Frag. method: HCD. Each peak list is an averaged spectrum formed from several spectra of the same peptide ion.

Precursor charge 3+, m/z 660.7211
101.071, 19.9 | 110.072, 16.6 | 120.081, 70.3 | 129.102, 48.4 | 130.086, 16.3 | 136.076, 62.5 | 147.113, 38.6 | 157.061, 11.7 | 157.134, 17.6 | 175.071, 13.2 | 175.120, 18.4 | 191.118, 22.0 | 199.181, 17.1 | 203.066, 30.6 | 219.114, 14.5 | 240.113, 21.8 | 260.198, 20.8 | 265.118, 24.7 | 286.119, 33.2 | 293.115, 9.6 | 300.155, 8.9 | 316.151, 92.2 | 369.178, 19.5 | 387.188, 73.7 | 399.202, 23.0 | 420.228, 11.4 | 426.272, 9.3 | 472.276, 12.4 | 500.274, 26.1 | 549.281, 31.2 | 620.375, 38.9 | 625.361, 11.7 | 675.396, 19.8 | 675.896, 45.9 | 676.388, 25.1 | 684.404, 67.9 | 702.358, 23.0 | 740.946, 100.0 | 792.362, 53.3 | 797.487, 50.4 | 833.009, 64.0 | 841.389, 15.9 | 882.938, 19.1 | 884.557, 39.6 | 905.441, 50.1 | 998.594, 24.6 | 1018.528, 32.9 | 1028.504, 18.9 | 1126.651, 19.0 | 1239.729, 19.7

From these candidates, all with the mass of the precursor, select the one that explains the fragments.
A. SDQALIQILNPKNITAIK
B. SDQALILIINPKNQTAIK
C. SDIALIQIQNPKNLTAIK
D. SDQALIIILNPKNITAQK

Option C. Matches among the b and y ions: 5 for A, 6 for B, 15 for C and 5 for D.

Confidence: very strong
Peak identities: 147.113 -> y1, 260.198 -> y2, 884.557 -> y8, 998.594 -> y9, 1126.651 -> y10, 1239.729 -> y11, 620.375 -> y11²⁺, 684.404 -> y12²⁺, 740.946 -> y13²⁺, 797.487 -> y14²⁺, 833.009 -> y15²⁺, 203.066 -> b2, 316.151 -> b3, 387.188 -> b4, 500.274 -> b5, 129.102 -> y1-H2O, 130.086 -> y1-NH3, 675.396 -> y12-H2O²⁺, 675.896 -> y12-NH3²⁺, 369.178 -> b4-H2O, 175.071 -> a2, 472.276 -> a5, 300.155 -> DIA internal, 426.272 -> ALIQ internal, 625.361 -> PKNLTA internal, 101.071 -> imm(Q), 676.388 -> y12-NH3²⁺ isotope